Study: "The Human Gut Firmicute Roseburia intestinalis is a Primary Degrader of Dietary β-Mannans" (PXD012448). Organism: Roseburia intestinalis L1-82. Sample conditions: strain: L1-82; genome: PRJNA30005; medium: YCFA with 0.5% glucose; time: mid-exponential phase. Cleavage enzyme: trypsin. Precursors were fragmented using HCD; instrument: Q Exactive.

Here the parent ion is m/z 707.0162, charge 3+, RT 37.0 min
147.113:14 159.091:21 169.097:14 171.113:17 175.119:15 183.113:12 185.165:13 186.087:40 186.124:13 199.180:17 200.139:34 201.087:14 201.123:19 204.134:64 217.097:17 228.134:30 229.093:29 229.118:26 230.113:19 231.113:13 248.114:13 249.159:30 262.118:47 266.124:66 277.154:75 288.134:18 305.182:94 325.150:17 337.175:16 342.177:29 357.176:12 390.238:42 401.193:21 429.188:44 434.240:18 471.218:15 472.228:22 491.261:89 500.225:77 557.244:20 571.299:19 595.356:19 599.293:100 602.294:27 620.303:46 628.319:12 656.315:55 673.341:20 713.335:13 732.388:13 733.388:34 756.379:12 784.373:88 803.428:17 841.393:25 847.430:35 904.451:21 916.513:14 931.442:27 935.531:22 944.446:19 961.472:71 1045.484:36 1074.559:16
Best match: AGHYAVGQFNINNLEWTK(cam) (75%)
Neutral mass: 2118.027 Da
Fragment assignments: 159.091 immonium W | 171.113 internal AV | 186.087 internal GQ | 186.124 y1-H2O | 200.139 internal NI-CO | 204.134 y1 | 228.134 internal NI | 229.093 internal NN | 248.114 b3-H2O | 262.118 internal FN | 266.124 b3 | 288.134 internal WT | 305.182 y2 | 342.177 internal NIN | 357.176 internal NLE | 401.193 a4 | 429.188 b4 | 471.218 internal NNLE | 472.228 a5 | 491.261 y3 | 500.225 b5 | 571.299 a6 | 599.293 b6 | 602.294 y4-H2O | 620.303 y4 | 628.319 a7 | 656.315 b7 | 733.388 y5 | 756.379 a8 | 784.373 b8 | 847.430 y6 | 931.442 b9 | 944.446 y7-NH3 | 961.472 y7 | 1045.484 b10 | 1074.559 y8